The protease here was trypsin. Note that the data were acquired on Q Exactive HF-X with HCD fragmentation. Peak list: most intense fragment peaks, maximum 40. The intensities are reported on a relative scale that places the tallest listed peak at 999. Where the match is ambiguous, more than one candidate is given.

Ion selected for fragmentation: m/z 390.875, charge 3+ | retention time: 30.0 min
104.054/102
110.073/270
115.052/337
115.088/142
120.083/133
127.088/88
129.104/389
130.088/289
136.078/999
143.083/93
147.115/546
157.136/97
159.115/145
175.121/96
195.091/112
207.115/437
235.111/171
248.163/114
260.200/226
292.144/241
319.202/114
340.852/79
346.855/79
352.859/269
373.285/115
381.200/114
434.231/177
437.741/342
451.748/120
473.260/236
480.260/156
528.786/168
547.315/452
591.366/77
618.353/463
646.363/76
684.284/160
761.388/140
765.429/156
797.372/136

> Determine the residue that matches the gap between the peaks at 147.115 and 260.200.
The gap comes to 113.085. The residue that fits is leucine or isoleucine (L/I), residue mass 113.084.

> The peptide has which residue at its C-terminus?
It is lysine (K).

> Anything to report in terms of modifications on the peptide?
No, none to report.

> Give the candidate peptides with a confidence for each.
1) GGPGHSSSMIIK (99%)

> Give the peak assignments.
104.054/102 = imm(M)
110.073/270 = imm(H)
115.052/337 = b2
115.088/142 = n/a
120.083/133 = n/a
127.088/88 = n/a
129.104/389 = y1-H2O
130.088/289 = y1-NH3
136.078/999 = n/a
143.083/93 = n/a
147.115/546 = y1
157.136/97 = n/a
159.115/145 = n/a
175.121/96 = n/a
195.091/112 = n/a
207.115/437 = n/a
235.111/171 = n/a
248.163/114 = n/a
260.200/226 = y2
292.144/241 = internal PGH
319.202/114 = n/a
340.852/79 = n/a
346.855/79 = n/a
352.859/269 = y10 3+
373.285/115 = y3
381.200/114 = n/a
434.231/177 = n/a
437.741/342 = n/a
451.748/120 = y8 2+
473.260/236 = n/a
480.260/156 = y9 2+
528.786/168 = y10 2+
547.315/452 = n/a
591.366/77 = y5
618.353/463 = n/a
646.363/76 = n/a
684.284/160 = n/a
761.388/140 = n/a
765.429/156 = y7
797.372/136 = n/a